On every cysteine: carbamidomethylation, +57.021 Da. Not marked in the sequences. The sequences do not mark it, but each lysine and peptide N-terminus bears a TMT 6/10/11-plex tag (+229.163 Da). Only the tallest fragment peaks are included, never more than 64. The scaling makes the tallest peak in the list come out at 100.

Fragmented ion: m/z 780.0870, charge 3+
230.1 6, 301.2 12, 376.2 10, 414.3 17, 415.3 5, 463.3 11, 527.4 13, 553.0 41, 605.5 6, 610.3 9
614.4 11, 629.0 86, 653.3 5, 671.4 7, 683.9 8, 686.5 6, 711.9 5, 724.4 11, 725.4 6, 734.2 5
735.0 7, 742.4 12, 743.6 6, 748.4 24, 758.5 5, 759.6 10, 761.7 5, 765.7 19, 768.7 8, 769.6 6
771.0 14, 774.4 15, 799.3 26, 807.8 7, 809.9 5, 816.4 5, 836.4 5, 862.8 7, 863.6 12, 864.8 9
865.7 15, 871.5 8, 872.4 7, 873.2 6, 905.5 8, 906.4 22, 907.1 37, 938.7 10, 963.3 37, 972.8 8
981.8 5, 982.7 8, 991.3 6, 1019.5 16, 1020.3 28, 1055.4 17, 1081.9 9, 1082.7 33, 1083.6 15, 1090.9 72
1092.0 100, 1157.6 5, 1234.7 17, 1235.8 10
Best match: unassigned
Neutral mass: 2337.239 Da

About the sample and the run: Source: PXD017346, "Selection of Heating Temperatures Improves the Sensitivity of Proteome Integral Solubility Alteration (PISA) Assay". The sample analysed here came from Homo sapiens. Experimental condition: material: cell line lysate. Peptides were produced with trypsin as the protease. Fragmentation: CID; instrument: Orbitrap Fusion. Expect fragment mass errors of up to 0.5 m/z.